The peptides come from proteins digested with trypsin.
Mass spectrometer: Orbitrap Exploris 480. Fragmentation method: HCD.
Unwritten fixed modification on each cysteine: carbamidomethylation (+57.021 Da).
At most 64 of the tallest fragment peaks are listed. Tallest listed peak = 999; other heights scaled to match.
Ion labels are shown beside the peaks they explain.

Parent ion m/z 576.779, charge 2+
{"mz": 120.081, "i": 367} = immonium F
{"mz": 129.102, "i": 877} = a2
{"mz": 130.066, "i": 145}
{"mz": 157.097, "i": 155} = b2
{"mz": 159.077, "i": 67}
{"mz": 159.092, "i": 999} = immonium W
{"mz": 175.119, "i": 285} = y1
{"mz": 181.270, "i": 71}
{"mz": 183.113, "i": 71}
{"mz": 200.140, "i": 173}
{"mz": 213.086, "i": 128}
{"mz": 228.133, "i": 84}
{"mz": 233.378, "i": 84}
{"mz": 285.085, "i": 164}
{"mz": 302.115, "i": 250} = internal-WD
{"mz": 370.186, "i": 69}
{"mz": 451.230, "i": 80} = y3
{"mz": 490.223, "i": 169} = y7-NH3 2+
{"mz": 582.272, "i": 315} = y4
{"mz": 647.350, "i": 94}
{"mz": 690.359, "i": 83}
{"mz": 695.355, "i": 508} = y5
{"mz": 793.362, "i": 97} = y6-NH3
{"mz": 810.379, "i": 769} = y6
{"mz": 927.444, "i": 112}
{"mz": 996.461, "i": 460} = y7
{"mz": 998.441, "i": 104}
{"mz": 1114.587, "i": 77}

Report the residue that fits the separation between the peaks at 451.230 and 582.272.
For a gap of 131.042, the match is methionine (M), with residue mass 131.040.

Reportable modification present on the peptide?
No modifications to list.

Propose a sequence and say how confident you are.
{"GVWDLMFER": "99%"}